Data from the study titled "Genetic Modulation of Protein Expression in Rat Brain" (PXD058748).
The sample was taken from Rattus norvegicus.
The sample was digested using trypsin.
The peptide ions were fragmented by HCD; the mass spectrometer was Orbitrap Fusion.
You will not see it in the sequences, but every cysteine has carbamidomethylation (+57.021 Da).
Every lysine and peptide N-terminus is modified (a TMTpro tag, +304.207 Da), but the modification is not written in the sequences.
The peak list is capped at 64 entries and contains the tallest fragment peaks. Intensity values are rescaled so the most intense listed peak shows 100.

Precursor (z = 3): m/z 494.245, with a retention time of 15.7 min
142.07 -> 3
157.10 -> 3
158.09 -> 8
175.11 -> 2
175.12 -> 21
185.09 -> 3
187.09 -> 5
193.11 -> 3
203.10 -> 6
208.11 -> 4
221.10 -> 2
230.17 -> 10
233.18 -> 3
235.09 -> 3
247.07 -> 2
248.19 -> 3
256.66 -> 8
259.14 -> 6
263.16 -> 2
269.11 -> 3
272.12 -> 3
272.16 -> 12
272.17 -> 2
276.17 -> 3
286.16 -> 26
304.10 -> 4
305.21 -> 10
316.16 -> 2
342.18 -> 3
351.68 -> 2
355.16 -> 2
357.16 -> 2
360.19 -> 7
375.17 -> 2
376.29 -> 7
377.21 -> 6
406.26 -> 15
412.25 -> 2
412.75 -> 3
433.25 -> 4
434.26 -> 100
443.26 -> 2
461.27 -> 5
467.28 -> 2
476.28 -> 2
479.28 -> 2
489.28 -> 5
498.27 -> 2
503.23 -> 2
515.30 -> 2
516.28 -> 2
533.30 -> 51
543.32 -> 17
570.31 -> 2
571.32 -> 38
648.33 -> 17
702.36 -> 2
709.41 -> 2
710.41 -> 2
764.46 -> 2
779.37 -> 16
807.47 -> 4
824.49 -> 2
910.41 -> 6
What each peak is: 434.26 b1; 533.30 y5; 571.32 b2; 286.16 b2 2+; 175.12 y1; 543.32 a2; 648.33 y6; 779.37 y7; 406.26 a1; 305.21 tag ion; 158.09 y1-NH3; 360.19 y3-NH3; 259.14 y2-NH3; 377.21 y3; 910.41 y8; 203.10 TT internal; 304.10 MDG internal; 276.17 y2; 185.09 TT-H2O internal; 269.11 HM internal; 272.12 DGV internal; 157.10 GV internal; 476.28 y4; 247.07 MD internal; 515.30 y5-H2O; 175.11 TT-CO internal; 516.28 y5-NH3; 351.68 b3 2+; 503.23 b6 2+; 702.36 b3
Interpretation: EHMMDGVTTR (prob. 0.99)
Modified residues: only the fixed ones
Calculated monoisotopic mass: 1479.7135 Da
Cleavages seen: 9 of 9
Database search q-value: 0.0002
Taxon: Rattus norvegicus
Measured neutral mass: 1479.713 Da